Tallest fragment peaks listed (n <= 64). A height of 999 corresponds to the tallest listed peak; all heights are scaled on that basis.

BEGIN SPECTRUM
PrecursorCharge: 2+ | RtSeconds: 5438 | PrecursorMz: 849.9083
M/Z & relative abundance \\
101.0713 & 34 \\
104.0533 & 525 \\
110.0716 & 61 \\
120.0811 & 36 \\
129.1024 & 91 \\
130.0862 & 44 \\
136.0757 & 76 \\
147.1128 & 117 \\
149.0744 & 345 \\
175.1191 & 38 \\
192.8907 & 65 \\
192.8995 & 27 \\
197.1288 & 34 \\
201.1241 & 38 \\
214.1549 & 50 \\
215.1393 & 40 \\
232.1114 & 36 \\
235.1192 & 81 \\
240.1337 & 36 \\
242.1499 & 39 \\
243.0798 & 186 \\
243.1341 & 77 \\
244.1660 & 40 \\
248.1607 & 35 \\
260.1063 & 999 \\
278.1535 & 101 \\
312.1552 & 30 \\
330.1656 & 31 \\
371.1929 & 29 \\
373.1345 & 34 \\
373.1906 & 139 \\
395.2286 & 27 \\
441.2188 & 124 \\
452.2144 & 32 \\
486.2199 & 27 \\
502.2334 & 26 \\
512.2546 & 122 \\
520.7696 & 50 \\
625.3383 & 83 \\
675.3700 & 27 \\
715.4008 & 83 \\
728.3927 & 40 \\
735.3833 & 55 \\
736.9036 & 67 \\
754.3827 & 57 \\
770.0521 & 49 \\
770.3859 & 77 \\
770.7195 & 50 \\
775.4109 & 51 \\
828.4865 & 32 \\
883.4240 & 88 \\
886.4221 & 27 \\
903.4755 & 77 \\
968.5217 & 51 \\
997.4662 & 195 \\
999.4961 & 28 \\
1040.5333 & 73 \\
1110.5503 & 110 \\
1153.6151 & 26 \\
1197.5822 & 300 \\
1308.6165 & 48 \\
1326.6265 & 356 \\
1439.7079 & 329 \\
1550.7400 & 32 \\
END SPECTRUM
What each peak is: 101.0713 is imm. Q | 104.0533 is imm. M | 129.1024 is y1-H2O | 130.0862 is y1-NH3 | 136.0757 is imm. Y | 147.1128 is y1 | 201.1241 is int SL | 214.1549 is int QI-CO | 215.1393 is int IE-CO | 232.1114 is a2 | 242.1499 is int QI | 243.0798 is b2-NH3 | 243.1341 is int IE | 260.1063 is b2 | 278.1535 is y2 | 312.1552 is int IES-H2O | 330.1656 is int IES | 371.1929 is int QIE | 373.1345 is int NEE | 373.1906 is b3 | 441.2188 is y3 | 486.2199 is int LNEE | 502.2334 is b4 | 512.2546 is y4 | 625.3383 is y5 | 754.3827 is y6 | 883.4240 is y7 | 997.4662 is y8 | 1110.5503 is y9 | 1197.5822 is y10 | 1308.6165 is y11-H2O | 1326.6265 is y11 | 1439.7079 is y12 | 1550.7400 is y13-NH3
Proposed peptides: {"MQIESLNEELAYMK": "99%"}
Mods: none
Molecular formula: C73H119N17O25S2
Share of listed intensity explained: 73%
Bond coverage: 12 of 13
Measured neutral mass: 1697.802 Da
Stretches of unproven order: M1-Q2

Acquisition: Material from Homo sapiens was analysed. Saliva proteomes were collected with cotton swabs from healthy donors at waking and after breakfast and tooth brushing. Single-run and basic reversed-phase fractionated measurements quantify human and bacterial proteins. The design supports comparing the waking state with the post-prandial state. Sample conditions: material: saliva; clinical group: healthy; fraction: 7. Fragmentation type: HCD.